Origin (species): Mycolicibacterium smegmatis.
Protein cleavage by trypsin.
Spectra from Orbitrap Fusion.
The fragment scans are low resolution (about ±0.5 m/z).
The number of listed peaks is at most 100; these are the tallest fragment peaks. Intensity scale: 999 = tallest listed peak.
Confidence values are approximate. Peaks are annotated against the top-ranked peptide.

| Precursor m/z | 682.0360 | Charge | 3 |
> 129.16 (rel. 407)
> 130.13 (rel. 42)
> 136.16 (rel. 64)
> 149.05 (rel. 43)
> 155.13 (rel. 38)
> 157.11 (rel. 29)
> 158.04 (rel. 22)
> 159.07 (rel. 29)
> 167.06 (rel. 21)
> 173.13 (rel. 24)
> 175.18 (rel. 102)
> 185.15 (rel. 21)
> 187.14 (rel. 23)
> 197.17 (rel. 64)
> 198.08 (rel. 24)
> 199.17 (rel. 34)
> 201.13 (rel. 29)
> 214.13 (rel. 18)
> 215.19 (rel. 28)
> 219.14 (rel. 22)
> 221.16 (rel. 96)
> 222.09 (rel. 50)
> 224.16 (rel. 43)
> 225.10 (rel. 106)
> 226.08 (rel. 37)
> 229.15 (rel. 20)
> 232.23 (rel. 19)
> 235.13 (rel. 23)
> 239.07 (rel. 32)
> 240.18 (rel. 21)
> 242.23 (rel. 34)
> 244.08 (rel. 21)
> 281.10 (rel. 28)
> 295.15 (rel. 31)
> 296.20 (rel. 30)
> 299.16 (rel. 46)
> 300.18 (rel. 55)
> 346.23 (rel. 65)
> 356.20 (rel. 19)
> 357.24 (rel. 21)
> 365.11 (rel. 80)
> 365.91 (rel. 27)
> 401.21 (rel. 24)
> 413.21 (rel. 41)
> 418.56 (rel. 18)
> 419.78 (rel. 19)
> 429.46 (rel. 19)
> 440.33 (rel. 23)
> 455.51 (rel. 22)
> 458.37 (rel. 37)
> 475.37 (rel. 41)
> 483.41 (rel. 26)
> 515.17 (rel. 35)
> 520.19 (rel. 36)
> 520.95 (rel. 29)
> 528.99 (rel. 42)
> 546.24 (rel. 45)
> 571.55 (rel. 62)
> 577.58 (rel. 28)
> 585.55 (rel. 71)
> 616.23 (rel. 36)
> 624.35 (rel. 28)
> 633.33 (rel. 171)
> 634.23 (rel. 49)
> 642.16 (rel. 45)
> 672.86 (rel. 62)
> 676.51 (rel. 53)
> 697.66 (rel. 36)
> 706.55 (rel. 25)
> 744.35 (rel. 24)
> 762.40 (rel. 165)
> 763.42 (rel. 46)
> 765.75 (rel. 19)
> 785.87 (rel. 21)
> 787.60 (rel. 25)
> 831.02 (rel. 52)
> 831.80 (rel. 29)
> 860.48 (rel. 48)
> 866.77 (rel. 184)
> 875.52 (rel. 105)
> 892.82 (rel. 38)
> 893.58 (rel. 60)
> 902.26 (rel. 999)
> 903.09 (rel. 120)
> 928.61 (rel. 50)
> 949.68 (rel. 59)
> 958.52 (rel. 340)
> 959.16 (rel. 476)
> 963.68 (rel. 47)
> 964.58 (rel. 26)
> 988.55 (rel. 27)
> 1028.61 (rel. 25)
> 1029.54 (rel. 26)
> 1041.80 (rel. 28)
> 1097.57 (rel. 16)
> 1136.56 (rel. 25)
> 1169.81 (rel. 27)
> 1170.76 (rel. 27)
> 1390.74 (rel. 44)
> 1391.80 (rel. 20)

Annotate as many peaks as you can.
- y1, 175.18
- y2-NH3, 215.19
- b2-NH3, 225.10
- y2, 232.23
- b2, 242.23
- y3, 346.23
- b9++, 455.51
- y4, 475.37
- b10++, 528.99
- y5, 546.24
- b11++, 585.55
- y6, 633.33
- y6 isotope, 634.23
- b13++, 706.55
- y7-H2O, 744.35
- y7, 762.40
- y7 isotope, 763.42
- y15++, 831.02
- y16++, 866.77
- y8, 875.52
- y17++, 902.26
- y18++, 958.52
- y9, 988.55
- b11, 1169.81
- y13, 1390.74
- y13 isotope, 1391.80

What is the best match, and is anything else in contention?
1. KLAANRPGTFLLESAENGR | 0.99